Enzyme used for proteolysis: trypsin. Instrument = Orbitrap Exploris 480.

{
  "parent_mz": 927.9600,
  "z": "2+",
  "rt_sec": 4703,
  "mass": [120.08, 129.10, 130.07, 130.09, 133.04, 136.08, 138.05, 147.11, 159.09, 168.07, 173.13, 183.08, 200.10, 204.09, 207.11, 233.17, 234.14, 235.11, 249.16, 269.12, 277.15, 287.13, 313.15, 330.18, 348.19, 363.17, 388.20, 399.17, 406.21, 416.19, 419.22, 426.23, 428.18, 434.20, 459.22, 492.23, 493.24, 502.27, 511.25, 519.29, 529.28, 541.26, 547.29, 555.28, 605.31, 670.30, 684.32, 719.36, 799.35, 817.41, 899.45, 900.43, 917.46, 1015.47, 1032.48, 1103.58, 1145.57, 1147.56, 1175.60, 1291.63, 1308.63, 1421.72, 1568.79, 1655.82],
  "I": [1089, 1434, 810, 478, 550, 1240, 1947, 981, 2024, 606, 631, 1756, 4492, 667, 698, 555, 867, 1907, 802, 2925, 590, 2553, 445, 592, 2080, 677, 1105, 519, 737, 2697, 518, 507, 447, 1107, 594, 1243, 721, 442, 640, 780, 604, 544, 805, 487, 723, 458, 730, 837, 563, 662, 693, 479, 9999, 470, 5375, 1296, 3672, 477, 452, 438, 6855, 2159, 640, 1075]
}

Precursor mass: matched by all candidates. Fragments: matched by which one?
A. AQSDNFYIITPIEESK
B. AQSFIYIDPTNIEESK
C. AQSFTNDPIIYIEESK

Answer B: AQSFIYIDPTNIEESK. Matched b and y ions by option: 8 for A, 16 for B and 10 for C.

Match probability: 0.99
Assigned peaks: 120.08 (imm. F); 129.10 (y1-H2O); 130.09 (y1-NH3); 136.08 (imm. Y); 147.11 (y1); 183.08 (b2-NH3); 200.10 (b2); 207.11 (SF-CO internal); 234.14 (y2); 235.11 (SF internal); 249.16 (IY-CO internal); 269.12 (b3-H2O); 277.15 (IY internal); 287.13 (b3); 313.15 (PTN internal); 330.18 (SFI-H2O internal); 348.19 (SFI internal); 406.21 (a4); 416.19 (b4-H2O); 426.23 (PTNI internal); 428.18 (DPTN internal); 434.20 (b4); 492.23 (y4); 511.25 (SFIY internal); 519.29 (a5); 529.28 (b5-H2O); 547.29 (b5); 555.28 (PTNIE internal); 605.31 (y5); 684.32 (PTNIEE internal); 719.36 (y6); 899.45 (y8-H2O); 900.43 (y8-NH3); 917.46 (y8); 1015.47 (y9-NH3); 1032.48 (y9); 1145.57 (y10); 1308.63 (y11); 1421.72 (y12); 1568.79 (y13); 1655.82 (y14)